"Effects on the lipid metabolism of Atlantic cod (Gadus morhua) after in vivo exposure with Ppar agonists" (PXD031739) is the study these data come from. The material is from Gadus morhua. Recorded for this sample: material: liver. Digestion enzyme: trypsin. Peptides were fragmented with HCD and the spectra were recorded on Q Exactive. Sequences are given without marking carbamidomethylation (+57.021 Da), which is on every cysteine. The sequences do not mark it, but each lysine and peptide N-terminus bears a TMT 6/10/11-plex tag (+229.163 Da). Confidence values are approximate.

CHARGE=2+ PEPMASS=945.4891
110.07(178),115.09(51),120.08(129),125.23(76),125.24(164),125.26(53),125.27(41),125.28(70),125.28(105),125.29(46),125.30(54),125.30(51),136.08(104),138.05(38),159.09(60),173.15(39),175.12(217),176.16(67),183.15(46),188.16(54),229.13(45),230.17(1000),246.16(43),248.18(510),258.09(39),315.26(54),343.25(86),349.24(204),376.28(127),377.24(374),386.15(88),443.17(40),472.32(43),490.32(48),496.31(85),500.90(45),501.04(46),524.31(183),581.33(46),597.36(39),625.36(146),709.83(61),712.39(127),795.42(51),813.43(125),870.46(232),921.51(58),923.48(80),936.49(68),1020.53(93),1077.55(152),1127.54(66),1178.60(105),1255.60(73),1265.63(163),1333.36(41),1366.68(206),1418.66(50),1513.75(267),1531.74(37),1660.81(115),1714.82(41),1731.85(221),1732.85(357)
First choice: FFTSTGPCQYLLAR
Conf.: 99%
Alternative assignments: n/a
Mods: only the fixed ones
Precursor error: -3.8 ppm
Matched intensity: 61%
Source protein: von Willebrand factor (vwf, A0A8C5A0F0)
Protein positions: 417-430
Taxon: Gadus morhua
Observed mass: 1888.964 Da
Fragment ions: 230.17 (tag ion) | 377.24 (b(1)) | 1513.75 (y(13)) | 870.46 (b(6)) | 175.12 (y(1)) | 1366.68 (y(12)) | 349.24 (a(1)) | 524.31 (b(2)) | 1265.63 (y(11)) | 1077.55 (y(9)) | 625.36 (b(3)) | 120.08 (F immonium) | 712.39 (b(4)) | 813.43 (b(5)) | 1178.60 (y(10)) | 136.08 (Y immonium) | 1020.53 (y(8)) | 386.15 (internal PCQ) | 496.31 (a(2)) | 923.48 (y(7)) | 1255.60 (b(9)) | 936.49 (prec-H2O^2+) | 1127.54 (b(8)) | 795.42 (b(5)-H2O) | 1418.66 (b(10)) | 229.13 (y(2)-NH3) | 472.32 (y(4)) | 246.16 (y(2)) | 443.17 (internal GPCQ) | 258.09 (internal PC) | 597.36 (a(3)) | 1531.74 (b(11))